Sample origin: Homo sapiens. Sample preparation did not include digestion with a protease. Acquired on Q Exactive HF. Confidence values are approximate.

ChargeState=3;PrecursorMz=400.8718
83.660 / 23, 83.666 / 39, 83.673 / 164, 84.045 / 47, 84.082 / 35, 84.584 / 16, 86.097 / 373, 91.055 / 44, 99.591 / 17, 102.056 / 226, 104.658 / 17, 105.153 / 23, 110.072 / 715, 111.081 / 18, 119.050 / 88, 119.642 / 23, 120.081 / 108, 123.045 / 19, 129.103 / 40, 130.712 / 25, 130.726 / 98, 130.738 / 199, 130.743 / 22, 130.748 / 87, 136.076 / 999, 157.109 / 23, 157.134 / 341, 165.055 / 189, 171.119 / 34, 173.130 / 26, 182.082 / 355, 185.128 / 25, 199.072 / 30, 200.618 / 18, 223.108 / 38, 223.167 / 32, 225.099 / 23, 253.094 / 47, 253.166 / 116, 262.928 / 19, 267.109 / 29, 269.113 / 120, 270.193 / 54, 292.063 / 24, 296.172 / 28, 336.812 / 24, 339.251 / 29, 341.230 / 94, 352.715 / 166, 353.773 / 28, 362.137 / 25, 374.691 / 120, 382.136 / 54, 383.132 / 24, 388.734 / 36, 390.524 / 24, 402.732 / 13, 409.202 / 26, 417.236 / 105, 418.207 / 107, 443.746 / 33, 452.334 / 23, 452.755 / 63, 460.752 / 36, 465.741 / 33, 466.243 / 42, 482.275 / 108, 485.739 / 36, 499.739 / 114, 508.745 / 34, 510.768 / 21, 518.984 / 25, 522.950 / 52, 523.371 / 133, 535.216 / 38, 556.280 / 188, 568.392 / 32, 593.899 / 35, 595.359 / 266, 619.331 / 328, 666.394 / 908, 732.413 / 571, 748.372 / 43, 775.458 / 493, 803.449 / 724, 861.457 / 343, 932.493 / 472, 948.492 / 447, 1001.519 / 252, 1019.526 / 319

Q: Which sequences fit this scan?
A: {"ALRPLDHESY": "99%"}

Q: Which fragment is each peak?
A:
182.082 → y1 +Y
269.113 → y2 +S
535.216 → y4 +HE
508.745 → y8 2+
185.128 → b2 +AL
341.230 → b3 +R
171.119 → b3 2+
666.394 → b6 +PLD
803.449 → b7 +H
932.493 → b8 +E
1019.526 → b9 +S
499.739 → y8-H2O 2+
556.280 → y9-H2O 2+
1001.519 → b9-H2O
157.134 → a2
775.458 → a7
225.099 → int DH-CO
253.094 → int DH
267.109 → int HE
270.193 → int LR
382.136 → int DHE
482.275 → int RPLD
84.045 → Imm-E-H2O
86.097 → Imm-L/I
102.056 → Imm-E
110.072 → Imm-H
136.076 → Imm-Y

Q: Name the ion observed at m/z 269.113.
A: Ion y2 is the peak at m/z 269.113: the last 2 residues (SY), charge 1+.